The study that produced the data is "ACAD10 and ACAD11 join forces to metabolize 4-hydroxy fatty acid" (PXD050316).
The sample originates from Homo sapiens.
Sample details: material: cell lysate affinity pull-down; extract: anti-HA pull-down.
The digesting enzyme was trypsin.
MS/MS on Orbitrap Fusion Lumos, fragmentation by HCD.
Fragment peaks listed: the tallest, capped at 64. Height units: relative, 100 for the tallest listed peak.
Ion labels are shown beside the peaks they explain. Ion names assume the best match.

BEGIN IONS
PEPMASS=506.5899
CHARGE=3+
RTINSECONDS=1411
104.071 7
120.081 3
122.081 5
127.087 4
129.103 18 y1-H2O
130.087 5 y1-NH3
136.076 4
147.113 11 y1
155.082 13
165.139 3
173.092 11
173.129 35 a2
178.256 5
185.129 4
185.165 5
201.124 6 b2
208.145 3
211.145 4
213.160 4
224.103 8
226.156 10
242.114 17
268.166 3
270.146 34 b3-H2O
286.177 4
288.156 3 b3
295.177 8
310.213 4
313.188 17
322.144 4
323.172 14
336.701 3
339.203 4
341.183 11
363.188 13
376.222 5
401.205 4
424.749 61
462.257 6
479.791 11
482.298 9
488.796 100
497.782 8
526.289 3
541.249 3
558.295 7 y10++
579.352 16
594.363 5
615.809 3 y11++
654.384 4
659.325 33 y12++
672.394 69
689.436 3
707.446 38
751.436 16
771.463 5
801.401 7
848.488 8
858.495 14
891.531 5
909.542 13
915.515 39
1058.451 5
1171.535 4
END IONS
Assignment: SISDAEQRGENALK
Confidence: very likely, 90%
Other possibilities: none found
Formula: C61H104N20O25
Bonds covered: 4 of 13
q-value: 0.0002
Species: Homo sapiens
Precursor neutral mass: 1516.748 Da
Specificity: one end was not made by the enzyme